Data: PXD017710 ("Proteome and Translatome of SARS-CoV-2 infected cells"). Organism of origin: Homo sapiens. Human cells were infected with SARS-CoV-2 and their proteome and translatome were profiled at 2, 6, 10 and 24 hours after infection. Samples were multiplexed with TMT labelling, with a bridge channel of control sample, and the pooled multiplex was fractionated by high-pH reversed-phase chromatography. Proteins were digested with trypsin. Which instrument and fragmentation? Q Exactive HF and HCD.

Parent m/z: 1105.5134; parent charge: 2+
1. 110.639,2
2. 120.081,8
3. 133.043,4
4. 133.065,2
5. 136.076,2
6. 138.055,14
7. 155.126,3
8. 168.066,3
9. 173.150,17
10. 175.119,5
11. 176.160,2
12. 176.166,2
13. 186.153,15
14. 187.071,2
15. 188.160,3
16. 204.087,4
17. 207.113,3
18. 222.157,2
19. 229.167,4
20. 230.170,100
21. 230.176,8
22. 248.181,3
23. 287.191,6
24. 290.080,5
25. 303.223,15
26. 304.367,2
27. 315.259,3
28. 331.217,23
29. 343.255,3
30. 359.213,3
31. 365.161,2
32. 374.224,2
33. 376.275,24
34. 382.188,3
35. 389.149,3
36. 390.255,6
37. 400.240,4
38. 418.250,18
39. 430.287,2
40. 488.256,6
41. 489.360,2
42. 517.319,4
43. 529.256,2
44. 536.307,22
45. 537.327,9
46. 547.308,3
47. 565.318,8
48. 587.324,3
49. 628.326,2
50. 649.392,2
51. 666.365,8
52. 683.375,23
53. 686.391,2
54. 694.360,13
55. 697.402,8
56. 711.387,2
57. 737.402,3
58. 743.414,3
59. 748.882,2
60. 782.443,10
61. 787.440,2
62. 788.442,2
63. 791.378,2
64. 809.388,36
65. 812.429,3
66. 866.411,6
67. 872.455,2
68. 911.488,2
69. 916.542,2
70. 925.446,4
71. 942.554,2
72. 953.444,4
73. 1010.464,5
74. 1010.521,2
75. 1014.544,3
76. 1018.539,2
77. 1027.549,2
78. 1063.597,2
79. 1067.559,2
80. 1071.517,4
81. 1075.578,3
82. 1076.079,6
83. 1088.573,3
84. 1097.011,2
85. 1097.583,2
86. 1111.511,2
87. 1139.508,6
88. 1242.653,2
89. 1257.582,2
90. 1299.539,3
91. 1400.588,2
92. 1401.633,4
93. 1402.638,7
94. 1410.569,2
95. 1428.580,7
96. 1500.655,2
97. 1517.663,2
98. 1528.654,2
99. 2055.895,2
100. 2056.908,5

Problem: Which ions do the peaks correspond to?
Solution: 120.081 [imm F] | 133.043 [imm C(cam)] | 187.071 [internal GE] | 230.170 [tag ion] | 290.080 [internal EC(+57.02)] | 303.223 [a1] | 331.217 [b1] | 376.275 [y1] | 389.149 [internal C(+57.02)EV] | 390.255 [a2] | 400.240 [b2-H2O] | 418.250 [b2] | 536.307 [y2] | 537.327 [a3] | 547.308 [b3-H2O] | 565.318 [b3] | 666.365 [a4] | 683.375 [y3] | 694.360 [b4] | 782.443 [y4] | 791.378 [b5-H2O] | 809.388 [b5] | 866.411 [b6] | 911.488 [y5] | 925.446 [a7] | 953.444 [b7] | 1010.464 [b8] | 1071.517 [y6] | 1111.511 [a9] | 1139.508 [b9] | 1257.582 [y8] | 1299.539 [b10] | 1400.588 [a11] | 1401.633 [y10] | 1402.638 [y10 M+1] | 1410.569 [b11-H2O] | 1428.580 [b11]

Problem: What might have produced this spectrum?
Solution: (+229.16)-TSFEDGSGEC(+57.02)EVFC(+57.02)K(+229.16) - near certain

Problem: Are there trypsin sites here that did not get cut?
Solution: No, none.

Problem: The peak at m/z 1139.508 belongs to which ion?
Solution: m/z 1139.508, ion b9, the first 9 residues (TSFEDGSGE), charge 1+.